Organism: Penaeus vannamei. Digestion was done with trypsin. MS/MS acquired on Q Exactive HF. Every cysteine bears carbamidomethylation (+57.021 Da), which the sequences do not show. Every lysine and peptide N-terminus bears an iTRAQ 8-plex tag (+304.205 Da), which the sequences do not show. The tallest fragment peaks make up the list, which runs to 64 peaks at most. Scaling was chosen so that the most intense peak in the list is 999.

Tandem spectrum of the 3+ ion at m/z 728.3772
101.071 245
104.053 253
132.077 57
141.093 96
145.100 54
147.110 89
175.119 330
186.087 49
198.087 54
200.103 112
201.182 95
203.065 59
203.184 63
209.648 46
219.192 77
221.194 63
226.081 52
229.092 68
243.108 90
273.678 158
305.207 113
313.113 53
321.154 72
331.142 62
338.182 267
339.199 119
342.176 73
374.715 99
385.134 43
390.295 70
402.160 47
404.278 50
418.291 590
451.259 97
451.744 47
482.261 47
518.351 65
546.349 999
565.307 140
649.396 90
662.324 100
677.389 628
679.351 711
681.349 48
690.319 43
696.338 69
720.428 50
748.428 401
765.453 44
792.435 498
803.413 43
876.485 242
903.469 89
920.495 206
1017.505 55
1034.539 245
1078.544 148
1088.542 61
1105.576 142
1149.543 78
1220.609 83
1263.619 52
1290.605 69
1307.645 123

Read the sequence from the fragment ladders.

Taking the precursor at m/z 728.3772 with its charge of 3+, we get a neutral mass of 2182.110 Da.

From a start of water plus a proton (19.018), the y ions read from the C-terminal end:
y1 175.119: +156.101 = R
y2 338.182: +163.063 = Y
y3 451.259: +113.077 = L/I
y4 565.307: +114.048 = N
y5 679.351: +114.044 = N
y6 792.435: +113.084 = L/I
y7 920.495: +128.060 = Q
y8 1034.539: +114.044 = N
y9 1105.576: +71.037 = A
y10 1220.609: +115.033 = D
y11 1307.645: +87.036 = S
Last y ion to MH+: 875.47 = a stretch of undetermined residues

b ladder, read from the N-terminal end, beginning with a proton (1.007):
b1 418.291: +417.284 = L/I with the terminal +304.21
b2 546.349: +128.058 = Q
b3 677.389: +131.040 = M
b4 748.428: +71.039 = A
b5 876.485: +128.057 = Q
b7 1078.544: +202.059 = perhaps A + M, or D + S (order unknown)
b9 1263.619: +185.075 = perhaps A + N, or G + Q (order unknown)

It matches LQMAQSDANQINNLYR, which is 2182.111 Da by calculation. The masses do not tell L from I, so that choice is not read from the ladders.

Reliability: near certain
Matched peaks:
ion	m/z
b2	546.35
y5	679.35
b3	677.39
b1	418.29
y6	792.44
b4	748.43
y1	175.12
y2	338.18
immonium M	104.05
immonium Q	101.07
y8	1034.54
b5	876.49
y7	920.50
b7	1078.54
y9	1105.58
y4	565.31
y11	1307.65
int. AQ	200.10
y5-NH3	662.32
y3	451.26
a3	649.40
int. NQ	243.11
y7-NH3	903.47
y10	1220.61
int. INN	342.18
y2-NH3	321.15
a1	390.30
y11-NH3	1290.61
int. NN	229.09
a2	518.35
int. QMA	331.14
y9-NH3	1088.54
int. SD	203.07
y8-NH3	1017.51
b9	1263.62
int. AN	186.09
int. AQSD	402.16